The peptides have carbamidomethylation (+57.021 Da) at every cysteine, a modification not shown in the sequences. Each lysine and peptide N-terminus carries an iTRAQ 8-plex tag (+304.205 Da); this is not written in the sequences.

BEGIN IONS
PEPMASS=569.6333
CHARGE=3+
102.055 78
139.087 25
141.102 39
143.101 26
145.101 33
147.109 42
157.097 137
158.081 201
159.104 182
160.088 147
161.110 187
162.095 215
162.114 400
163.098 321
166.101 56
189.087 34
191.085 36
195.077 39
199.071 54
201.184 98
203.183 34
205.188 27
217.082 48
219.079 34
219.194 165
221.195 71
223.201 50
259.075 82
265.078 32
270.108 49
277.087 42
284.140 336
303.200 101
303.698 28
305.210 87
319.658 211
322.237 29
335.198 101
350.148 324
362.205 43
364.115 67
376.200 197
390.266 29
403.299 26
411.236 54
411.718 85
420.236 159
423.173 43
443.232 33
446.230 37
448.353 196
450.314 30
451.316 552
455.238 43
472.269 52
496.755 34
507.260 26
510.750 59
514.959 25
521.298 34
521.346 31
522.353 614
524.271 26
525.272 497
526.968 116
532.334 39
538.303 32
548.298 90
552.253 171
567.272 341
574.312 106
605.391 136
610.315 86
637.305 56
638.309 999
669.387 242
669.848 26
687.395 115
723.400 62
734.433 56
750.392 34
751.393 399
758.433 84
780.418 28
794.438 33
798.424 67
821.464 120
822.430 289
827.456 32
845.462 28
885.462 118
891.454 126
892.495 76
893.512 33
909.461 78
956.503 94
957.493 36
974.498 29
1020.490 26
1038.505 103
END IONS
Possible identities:
1. DM[Oxidation]ALASEM[Oxidation]AK	0.99
PTMs: oxidation on M2 and oxidation on M8
Molecular formula: C57[13C]14H123N17[15N]2O24S2
Calculated monoisotopic mass: 1705.8840 Da
Precursor mass error: -3.5 ppm
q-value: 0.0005
From protein: Oxidoreductase (PHATRDRAFT_17487, B7FPF9)
Protein's organism: Phaeodactylum tricornutum
Residues whose order the peaks leave open: none
Peak labels:
638.309 → b3
522.353 → y2
451.316 → y1
751.393 → b4
567.272 → b2
822.430 → b5
669.387 → y3
420.236 → b1
605.391 → y3-CH4SO
891.454 → b6-H2O
821.464 → y5-CH4SO
885.462 → y5
687.395 → b4-CH4SO
574.312 → b3-CH4SO
1038.505 → b7
303.200 → y3-CH4SO++
335.198 → y3++
956.503 → y6
548.298 → precursor-CH4SO+++
305.210 → tag ion
610.315 → a3
758.433 → b5-CH4SO
909.461 → b6
102.055 → E immonium
892.495 → y6-CH4SO
798.424 → y4
364.115 → internal SEM[Oxidation]
723.400 → a4
734.433 → y4-CH4SO
411.236 → y5-CH4SO++
443.232 → y5++
794.438 → a5
845.462 → b6-CH4SO
780.418 → y4-H2O
1020.490 → b7-H2O

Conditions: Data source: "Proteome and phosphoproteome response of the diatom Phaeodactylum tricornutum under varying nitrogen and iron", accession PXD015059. The sample originates from Phaeodactylum tricornutum. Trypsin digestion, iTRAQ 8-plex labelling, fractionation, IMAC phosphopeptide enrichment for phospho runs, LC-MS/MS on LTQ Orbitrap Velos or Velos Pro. Sample details: material: cells. Protein digestion was performed with trypsin. Which instrument? LTQ Orbitrap Velos.